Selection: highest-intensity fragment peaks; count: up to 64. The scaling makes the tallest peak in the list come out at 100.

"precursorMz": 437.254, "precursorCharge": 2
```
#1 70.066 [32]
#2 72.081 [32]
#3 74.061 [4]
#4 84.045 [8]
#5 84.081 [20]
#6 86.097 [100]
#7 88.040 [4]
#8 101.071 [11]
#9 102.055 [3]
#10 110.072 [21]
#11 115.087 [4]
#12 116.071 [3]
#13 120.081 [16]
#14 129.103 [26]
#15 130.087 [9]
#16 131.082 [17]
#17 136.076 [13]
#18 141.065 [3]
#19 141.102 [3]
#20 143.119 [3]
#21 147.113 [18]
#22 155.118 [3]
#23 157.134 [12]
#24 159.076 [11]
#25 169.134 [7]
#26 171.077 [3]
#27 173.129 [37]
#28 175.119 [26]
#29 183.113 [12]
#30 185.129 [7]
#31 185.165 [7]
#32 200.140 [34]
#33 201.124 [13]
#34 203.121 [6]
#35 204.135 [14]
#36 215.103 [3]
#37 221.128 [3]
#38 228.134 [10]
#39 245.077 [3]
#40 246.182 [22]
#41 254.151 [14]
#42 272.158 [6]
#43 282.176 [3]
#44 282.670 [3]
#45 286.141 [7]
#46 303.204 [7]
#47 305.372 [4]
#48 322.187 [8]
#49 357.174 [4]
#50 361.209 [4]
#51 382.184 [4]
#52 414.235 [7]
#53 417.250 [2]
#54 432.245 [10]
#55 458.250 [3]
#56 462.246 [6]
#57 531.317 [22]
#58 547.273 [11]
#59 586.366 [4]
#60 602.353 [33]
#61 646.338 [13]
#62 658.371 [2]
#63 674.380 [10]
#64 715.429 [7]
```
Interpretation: ASLAVADVK
Confidence: very high, 99%
Close rivals: nothing close
PTMs: none | Elemental formula: C38H68N10O13 | Bonds covered: 7 of 8 | Protein: Nucleolar protein 58 (BJF96_g482, A0A2J8EIN3) | Location: 86-94
Identified fragments: 147.113 -> y1; 246.182 -> y2; 361.209 -> y3; 432.245 -> y4; 531.317 -> y5; 602.353 -> y6; 715.429 -> y7; 159.076 -> b2; 272.158 -> b3; 129.103 -> y1-H2O; 130.087 -> y1-NH3; 414.235 -> y4-H2O; 141.065 -> b2-H2O; 254.151 -> b3-H2O; 131.082 -> a2; 157.134 -> internal-LA-CO; 173.129 -> internal-SL-CO; 183.113 -> internal-SL-H2O; 185.129 -> internal-LA; 201.124 -> internal-SL; 215.103 -> internal-DV; 286.141 -> internal-VAD; 357.174 -> internal-AVAD; 72.081 -> immonium V; 84.081 -> immonium K-NH3; 86.097 -> immonium L/I; 88.040 -> immonium D

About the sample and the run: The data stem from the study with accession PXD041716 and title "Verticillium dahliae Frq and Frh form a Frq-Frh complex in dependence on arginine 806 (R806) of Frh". The sample was sourced from Verticillium dahliae JR2. Sample conditions: strain: JR2; material: mycelium; medium: simulated xylem medium; time: 2 days; extract: GFP pull-down eluate. Digestion protease: trypsin. MS/MS acquired on Q Exactive HF. The peak lists were processed by MaxQuant, which moves fragments of known charge to their 1+ m/z.